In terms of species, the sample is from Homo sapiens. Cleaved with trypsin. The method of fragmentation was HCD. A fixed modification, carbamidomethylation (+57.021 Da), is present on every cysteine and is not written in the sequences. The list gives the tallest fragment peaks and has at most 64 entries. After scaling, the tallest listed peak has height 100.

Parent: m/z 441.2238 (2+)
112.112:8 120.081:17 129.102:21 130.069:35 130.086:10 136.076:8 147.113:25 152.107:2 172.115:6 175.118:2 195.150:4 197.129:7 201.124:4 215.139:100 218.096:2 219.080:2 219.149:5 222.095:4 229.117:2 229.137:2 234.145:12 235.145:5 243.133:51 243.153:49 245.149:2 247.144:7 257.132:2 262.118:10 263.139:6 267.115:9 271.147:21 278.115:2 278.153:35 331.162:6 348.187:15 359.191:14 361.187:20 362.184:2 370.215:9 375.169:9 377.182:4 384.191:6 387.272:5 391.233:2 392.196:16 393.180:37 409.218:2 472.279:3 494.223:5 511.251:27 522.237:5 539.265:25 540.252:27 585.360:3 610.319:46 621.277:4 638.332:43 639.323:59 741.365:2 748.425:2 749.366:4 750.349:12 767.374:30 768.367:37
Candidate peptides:
- LEVFNMK selected as M+1 - 0.60
- LEVFN[Deamidated]MK - 0.30
The extra dalton could be deamidation or an isotope peak.
Species: Homo sapiens
Observed mass: 880.433 Da (M+1 peak)
Fragment annotation (first sequence):
| m/z | ion |
|---|---|
| 147.113 | y1 |
| 278.153 | y2 |
| 392.196 | y3 |
| 539.265 | y4 |
| 638.332 | y5 |
| 767.374 | y6 |
| 384.191 | y6 2+ |
| 243.133 | b2 |
| 129.102 | y1-H2O |
| 130.086 | y1-NH3 |
| 375.169 | y3-NH3 |
| 522.237 | y4-NH3 |
| 749.366 | y6-H2O |
| 750.349 | y6-NH3 |
| 215.139 | a2 |
| 201.124 | int EV-CO |
| 219.149 | int VF-CO |
| 229.117 | int EV |
| 247.144 | int VF |
| 262.118 | int FN |
| 361.187 | int VFN |
| 120.081 | Imm-F |